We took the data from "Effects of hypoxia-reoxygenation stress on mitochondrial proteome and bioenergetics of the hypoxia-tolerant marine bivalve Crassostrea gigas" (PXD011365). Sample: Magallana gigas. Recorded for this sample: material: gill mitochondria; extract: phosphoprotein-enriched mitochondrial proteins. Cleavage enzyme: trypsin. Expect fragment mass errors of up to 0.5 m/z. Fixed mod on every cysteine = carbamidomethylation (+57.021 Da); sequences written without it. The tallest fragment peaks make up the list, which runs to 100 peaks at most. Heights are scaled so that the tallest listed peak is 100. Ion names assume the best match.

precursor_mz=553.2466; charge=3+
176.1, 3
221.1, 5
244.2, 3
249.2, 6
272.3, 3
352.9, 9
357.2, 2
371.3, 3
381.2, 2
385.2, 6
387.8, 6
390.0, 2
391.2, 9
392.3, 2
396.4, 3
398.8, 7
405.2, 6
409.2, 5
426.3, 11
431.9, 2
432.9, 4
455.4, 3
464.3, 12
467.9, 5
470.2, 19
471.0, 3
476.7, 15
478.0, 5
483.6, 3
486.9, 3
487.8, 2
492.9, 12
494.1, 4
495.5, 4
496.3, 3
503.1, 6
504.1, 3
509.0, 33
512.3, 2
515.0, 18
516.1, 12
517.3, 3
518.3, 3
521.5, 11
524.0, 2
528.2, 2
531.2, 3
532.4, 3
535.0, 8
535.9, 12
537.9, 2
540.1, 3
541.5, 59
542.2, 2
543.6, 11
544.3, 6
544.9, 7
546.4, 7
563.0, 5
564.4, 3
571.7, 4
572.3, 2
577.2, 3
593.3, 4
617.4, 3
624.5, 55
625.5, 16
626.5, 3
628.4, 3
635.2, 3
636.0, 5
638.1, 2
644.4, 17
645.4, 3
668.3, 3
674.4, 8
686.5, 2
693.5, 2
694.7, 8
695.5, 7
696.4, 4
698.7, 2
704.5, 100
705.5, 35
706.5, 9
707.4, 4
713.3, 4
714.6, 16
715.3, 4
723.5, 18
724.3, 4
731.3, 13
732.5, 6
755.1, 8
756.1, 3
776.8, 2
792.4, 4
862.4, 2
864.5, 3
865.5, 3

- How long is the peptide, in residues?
  Residue count: 15.

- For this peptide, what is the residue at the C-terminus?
  R = arginine.

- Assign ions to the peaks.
  385.2 -> y3 +IPR, 617.4 -> y5 +TM, 674.4 -> y6 +G, 731.3 -> y7 +G, 862.4 -> y8 +M, 644.4 -> y11^2 +CHQ, 723.5 -> y13^2 +GT, 515.0 -> y14^3 +P, 531.2 -> b5, 668.3 -> b6 +H, 464.3 -> b8^2 +QM, 492.9 -> b9^2 +G, 521.5 -> b10^2 +G, 509.0 -> y14-H2O^3, 732.5 -> y7 isotope

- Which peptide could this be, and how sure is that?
  - DPGTCHQMGGTMIPR 0.99

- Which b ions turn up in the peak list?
  b5, b6, b8, b9 and b10.

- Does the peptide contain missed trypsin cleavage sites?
  No missed sites.